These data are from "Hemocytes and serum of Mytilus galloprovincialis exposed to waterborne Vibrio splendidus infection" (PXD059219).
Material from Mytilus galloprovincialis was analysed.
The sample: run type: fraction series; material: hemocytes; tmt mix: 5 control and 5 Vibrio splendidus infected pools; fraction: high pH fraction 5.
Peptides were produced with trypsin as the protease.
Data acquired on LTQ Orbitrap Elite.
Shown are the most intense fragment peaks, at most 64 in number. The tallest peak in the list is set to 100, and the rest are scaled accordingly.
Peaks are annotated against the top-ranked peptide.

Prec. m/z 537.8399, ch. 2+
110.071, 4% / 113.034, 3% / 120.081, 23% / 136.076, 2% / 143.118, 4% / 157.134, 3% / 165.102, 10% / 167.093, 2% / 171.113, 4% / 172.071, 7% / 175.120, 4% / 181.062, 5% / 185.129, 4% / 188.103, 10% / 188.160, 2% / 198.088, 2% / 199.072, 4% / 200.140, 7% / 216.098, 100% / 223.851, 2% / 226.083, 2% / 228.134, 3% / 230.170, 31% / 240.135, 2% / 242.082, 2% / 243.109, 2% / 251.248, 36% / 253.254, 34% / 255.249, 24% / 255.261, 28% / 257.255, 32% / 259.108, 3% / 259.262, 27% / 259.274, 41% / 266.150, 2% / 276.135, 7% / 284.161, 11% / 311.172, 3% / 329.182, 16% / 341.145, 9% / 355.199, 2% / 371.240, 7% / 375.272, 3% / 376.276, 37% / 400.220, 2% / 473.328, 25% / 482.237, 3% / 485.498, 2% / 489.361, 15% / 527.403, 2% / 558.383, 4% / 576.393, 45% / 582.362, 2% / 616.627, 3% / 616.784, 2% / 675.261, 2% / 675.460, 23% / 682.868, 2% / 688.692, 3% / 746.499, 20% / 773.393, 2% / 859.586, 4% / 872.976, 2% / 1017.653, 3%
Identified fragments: 188.10 [a2]; 198.09 [b2-H2O]; 199.07 [b2-NH3]; 216.10 [b2]; 230.17 [whole tag]; 311.17 [b3-H2O]; 329.18 [b3]; 376.28 [y1]; 400.22 [b4]; 489.36 [y2]; 558.38 [y3-H2O]; 576.39 [y3]; 675.46 [y4]; 746.50 [y5]; 859.59 [y6]
Proposed peptide: TNIAVSLK[TMT6plex] (99%)
Formula: C45[13C]4H88N11[15N]O14; Precursor mass error: +0.5 ppm; Explained intensity: 43%; Backbone bonds with an ion: 6 of 7; Protein match: Copper transport protein ATOX1 (MGAL_10B009303, A0A8B6D2Y5); Residues: 61-68; Taxon: Mytilus galloprovincialis; Neutral mass: 1073.665 Da; Order not shown by the fragments: T1-N2